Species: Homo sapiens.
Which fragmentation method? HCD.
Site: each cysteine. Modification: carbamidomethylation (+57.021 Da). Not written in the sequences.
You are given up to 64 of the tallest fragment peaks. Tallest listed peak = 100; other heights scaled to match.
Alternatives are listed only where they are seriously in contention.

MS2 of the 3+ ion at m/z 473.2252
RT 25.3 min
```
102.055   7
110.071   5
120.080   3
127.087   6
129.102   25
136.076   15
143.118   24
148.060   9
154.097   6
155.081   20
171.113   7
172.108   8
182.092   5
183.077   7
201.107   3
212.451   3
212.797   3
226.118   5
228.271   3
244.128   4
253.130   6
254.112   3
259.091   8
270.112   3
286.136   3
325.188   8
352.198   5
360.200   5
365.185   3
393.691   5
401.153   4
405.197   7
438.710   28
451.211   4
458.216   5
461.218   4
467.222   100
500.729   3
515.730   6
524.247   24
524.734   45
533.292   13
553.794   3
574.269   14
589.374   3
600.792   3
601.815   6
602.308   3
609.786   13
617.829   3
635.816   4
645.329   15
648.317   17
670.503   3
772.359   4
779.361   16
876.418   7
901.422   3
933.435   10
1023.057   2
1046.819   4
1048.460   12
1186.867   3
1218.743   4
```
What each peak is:
148.060  y(1) +E
405.197  y(3) +KE
533.292  y(4) +K
648.317  y(5) +D
779.361  y(6) +M
876.418  y(7) +P
438.710  y(7) 2+
933.435  y(8) +G
467.222  y(8) 2+
1048.460  y(9) +D
524.734  y(9) 2+
574.269  y(10) 2+ +V
609.786  y(11) 2+ +A
259.091  y(2)-H2O
458.216  y(8)-H2O 2+
515.730  y(9)-H2O 2+
182.092  b(2)-H2O
183.077  b(2)-NH3
253.130  b(3)-H2O
254.112  b(3)-NH3
352.198  b(4)-H2O
524.247  b(6)-H2O
172.108  a(2)
127.087  int. GP-CO
143.118  int. AV-CO
155.081  int. GP
171.113  int. AV
244.128  int. DK
102.055  imm E
Best match: QAAVDGPMDKKEE (prob. 99%)
Molecular formula: C58H96N16O23S; Calculated mass: 1416.6555 Da; Error: -1.2 ppm; Intensity explained: 72%; Backbone bonds with an ion: 10 of 12; Protein's organism: Homo sapiens; Residues whose order the peaks leave open: Q1-A2, K11-E12